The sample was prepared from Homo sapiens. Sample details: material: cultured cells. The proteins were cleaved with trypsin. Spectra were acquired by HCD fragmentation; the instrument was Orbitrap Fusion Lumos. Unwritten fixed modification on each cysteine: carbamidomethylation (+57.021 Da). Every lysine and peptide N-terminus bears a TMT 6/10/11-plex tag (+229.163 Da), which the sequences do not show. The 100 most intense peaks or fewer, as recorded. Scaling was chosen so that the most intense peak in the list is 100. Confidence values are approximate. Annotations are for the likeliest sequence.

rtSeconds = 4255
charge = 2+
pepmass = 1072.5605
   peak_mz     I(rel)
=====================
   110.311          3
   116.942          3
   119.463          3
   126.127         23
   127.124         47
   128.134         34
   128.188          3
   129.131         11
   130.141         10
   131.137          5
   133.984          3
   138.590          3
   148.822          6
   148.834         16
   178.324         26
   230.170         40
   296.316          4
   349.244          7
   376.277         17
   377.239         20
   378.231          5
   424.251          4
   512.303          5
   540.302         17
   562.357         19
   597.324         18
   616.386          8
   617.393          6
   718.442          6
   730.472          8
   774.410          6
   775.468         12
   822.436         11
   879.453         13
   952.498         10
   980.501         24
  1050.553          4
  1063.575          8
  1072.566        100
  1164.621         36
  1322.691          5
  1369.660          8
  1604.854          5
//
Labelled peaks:
mz,ion
376.277,y1
562.357,y2
718.442,y4
775.468,y5
1164.621,y8
1322.691,y10
774.410,y12^2+
1604.854,y13
377.239,b1
540.302,b2
597.324,b3
822.436,b5
879.453,b6
980.501,b7
1369.660,b10
1050.553,y7-NH3
349.244,a1
512.303,a2
1063.575,precursor-H2O^2+
1072.566,precursor^2+
230.170,whole tag
126.127,tag reporter
127.124,tag reporter
128.134,tag reporter
129.131,tag reporter
130.141,tag reporter
131.137,tag reporter
Proposed sequence: FYGPQGTPYEGGVWK [99%]
Molecular formula: C97[13C]8H148N20[15N]2O26 | Matched intensity: 82% | Protein match: Ubiquitin-conjugating enzyme E2 H (UBE2H, P62256) | Taxon: Homo sapiens | Observed mass: 2143.106 Da | Stretches of unproven order: P4-Q5, P8-E10, G12-V13